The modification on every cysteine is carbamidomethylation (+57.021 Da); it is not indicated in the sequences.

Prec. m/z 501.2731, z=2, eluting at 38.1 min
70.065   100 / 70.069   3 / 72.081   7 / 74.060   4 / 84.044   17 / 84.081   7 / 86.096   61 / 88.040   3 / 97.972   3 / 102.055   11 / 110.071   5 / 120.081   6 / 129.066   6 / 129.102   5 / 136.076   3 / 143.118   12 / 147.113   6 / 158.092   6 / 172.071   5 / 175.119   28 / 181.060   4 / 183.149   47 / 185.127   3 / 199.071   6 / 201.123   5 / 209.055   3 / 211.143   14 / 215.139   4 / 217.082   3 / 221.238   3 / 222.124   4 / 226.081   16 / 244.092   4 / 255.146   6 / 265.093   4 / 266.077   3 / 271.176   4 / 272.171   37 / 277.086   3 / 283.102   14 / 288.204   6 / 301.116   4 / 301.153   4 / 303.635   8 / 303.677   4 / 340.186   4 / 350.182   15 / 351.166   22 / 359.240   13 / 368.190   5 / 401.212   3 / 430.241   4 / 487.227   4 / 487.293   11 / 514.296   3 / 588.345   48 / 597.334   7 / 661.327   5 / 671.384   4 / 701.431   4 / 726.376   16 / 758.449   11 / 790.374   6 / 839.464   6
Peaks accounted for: 175.119 y1, 288.204 y2, 359.240 y3, 487.293 y4, 588.345 y5, 701.431 y6, 758.449 y7, 244.092 b2, 301.116 b3, 158.092 y1-NH3, 271.176 y2-NH3, 226.081 b2-H2O, 283.102 b3-H2O, 102.055 a1, 301.153 int. TQA, 74.060 imm T, 84.044 imm E-H2O, 86.096 imm L/I
Peptide: ENGITQALR (very high)
Molecular formula: C41H72N14O15
Calculated mass: 1000.5302 Da
Precursor mass error: +1.5 ppm
Intensity explained: 38%
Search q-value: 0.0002
Protein match: G patch domain-containing protein 4 (GPATCH4, Q5T3I0)
Organism: Homo sapiens

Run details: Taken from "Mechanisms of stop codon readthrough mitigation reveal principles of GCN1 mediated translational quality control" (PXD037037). The study covers Caenorhabditis elegans and Homo sapiens. Proteolysis: trypsin. The instrument in this experiment was Q Exactive HF; ions were fragmented by HCD.